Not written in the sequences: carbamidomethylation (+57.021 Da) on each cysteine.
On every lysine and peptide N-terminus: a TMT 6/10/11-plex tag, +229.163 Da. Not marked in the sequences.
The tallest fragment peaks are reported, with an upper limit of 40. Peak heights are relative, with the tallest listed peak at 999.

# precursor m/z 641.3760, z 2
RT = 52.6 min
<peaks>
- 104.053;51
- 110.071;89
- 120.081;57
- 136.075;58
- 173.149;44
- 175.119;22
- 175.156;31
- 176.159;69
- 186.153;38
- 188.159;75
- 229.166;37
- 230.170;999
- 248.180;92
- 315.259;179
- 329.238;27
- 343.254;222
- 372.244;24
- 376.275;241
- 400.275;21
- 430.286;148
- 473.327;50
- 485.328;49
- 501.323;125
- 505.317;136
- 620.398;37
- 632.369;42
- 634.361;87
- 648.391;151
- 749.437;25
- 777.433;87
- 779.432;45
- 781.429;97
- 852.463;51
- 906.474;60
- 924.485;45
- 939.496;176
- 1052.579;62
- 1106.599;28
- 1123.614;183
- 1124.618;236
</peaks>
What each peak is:
- Imm-F, 120.081
- cleaved tag, 230.170
- a(1), 315.259
- b(1), 343.254
- y(1), 376.275
- b(2), 430.286
- a(3), 473.327
- b(3), 501.323
- y(2), 505.317
- a(4), 620.398
- p-H2O²⁺, 632.369
- y(3), 634.361
- b(4), 648.391
- a(5), 749.437
- b(5), 777.433
- y(4), 781.429
- y(5), 852.463
- b(6), 906.474
- y(6), 939.496
ID: LSAFEEK - secure
Mods: only the fixed ones | Chemical formula: C53[13C]8H98N10[15N]2O17 | Theoretical neutral mass: 1280.7382 Da | Mass error: -0.6 ppm | Matched intensity: 69% | Protein's organism: Oreochromis niloticus

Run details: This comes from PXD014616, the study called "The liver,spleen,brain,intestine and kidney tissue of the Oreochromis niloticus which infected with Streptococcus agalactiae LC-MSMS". Organism: Oreochromis niloticus niloticus. Experimental condition: fraction: 10. Enzyme used for proteolysis: trypsin. The spectra come from Q Exactive, and fragmentation was by HCD.